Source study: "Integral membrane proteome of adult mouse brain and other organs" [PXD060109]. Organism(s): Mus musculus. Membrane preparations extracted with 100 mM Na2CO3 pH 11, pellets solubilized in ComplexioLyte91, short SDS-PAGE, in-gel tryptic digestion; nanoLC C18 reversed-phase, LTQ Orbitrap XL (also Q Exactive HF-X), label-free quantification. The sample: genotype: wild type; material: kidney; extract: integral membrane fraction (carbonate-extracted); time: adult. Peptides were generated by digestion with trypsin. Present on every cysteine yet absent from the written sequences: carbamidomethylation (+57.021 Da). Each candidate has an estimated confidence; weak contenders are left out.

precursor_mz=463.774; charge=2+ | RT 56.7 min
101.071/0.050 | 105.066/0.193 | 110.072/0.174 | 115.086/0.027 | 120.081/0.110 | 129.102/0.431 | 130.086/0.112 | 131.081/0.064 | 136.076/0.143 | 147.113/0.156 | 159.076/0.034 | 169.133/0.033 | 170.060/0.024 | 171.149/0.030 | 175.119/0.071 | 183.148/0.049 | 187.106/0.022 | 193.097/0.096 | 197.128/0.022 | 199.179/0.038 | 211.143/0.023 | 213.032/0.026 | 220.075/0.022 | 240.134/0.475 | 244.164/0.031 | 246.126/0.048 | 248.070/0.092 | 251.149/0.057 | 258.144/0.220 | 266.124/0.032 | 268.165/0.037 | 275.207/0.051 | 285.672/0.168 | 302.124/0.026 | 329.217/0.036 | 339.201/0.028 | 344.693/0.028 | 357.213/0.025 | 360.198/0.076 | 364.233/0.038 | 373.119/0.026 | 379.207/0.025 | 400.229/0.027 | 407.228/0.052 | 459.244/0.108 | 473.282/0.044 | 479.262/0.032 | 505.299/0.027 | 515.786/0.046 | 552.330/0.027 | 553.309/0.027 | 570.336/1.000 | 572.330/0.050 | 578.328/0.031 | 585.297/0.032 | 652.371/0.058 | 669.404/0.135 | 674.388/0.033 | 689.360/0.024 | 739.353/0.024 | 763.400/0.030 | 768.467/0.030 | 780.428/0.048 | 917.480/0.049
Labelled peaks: y1 175.119; y4 360.198; y5 473.282; y6 570.336; y6(2+) 285.672; y7 669.404; y8 768.467; b2 159.076; b3 258.144; b4 357.213; y6-NH3 553.309; y7-NH3 652.371; b3-H2O 240.134; b4-H2O 339.201; a2 131.081; a4 329.217; internal VP-CO 169.133; internal PL-CO 183.148; internal SV 187.106; internal VP 197.128; internal PL 211.143; internal PLG 268.165
Possible sequences:
- ASVVPLGAGR | 99%
Modified residues: none | Elemental formula: C40H71N13O12 | Calculated mass: 925.5345 Da | Protein: 3-beta-hydroxysteroid-Delta(8),Delta(7)-isomerase (Ebp, P70245) | Observed mass: 925.533 Da | Stretches of unproven order: A1-S2, G7-G9
Further peaks fit a co-eluting peptide: SCLLHQFTEKK/3 at m/z 464.24, with y1 147.113; b2 248.070; y2 275.207; y4 505.299; b6 739.353; y6 780.428; y7 917.480